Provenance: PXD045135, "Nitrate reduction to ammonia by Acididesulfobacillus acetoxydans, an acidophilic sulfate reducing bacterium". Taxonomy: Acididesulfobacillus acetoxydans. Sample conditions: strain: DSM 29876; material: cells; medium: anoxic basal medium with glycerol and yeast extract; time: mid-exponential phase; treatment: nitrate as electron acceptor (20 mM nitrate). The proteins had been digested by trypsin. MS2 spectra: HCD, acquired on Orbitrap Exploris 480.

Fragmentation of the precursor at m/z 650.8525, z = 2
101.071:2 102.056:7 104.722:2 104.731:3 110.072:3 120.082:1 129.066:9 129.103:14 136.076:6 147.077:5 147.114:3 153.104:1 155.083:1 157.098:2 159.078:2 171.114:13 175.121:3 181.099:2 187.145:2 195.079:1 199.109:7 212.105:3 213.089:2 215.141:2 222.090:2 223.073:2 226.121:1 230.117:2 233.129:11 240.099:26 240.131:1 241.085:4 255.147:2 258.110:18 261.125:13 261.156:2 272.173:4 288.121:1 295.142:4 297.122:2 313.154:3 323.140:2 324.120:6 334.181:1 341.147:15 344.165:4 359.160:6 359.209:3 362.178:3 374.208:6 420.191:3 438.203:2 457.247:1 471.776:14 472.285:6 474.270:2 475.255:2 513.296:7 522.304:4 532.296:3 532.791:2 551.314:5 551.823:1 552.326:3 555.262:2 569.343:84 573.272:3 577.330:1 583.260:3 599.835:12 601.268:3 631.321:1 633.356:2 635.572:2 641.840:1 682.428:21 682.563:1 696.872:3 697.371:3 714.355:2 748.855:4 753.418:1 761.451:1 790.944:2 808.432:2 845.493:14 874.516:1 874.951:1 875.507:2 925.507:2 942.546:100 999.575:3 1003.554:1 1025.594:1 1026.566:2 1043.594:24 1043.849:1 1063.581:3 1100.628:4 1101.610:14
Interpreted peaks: {"101.071": "imm. Q", "102.056": "a1", "136.076": "imm. Y", "171.114": "TP-CO internal", "175.121": "y1", "181.099": "TP-H2O internal", "199.109": "TP internal", "230.117": "a2", "233.129": "PY-CO internal", "240.099": "b2-H2O", "241.085": "b2-NH3", "255.147": "y2-NH3", "258.110": "b2", "261.125": "PY internal", "272.173": "y2", "341.147": "b3-H2O", "359.160": "b3", "359.209": "y3", "374.208": "PYL internal", "438.203": "b4-H2O", "471.776": "y8²⁺", "472.285": "y4", "475.255": "TPYL internal", "513.296": "y9-H2O²⁺", "522.304": "y9²⁺", "569.343": "y5", "577.330": "y10-H2O²⁺", "601.268": "b5-H2O", "641.840": "parent-H2O²⁺", "682.428": "y6", "714.355": "b6-H2O", "845.493": "y7", "942.546": "y8", "1026.566": "y9-NH3", "1043.594": "y9"}
Shortlist:
1. EQTPYLPLSPR (0.99)
Modifications: none; Chemical formula: C59H93N15O18; Calculated mass: 1299.6823 Da; Precursor mass error: +6.3 ppm; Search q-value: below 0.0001; Protein match: 3-keto-5-aminohexanoate cleavage enzyme (DEACI_2076, A0A8S0X569); Residues whose order the peaks leave open: E1-Q2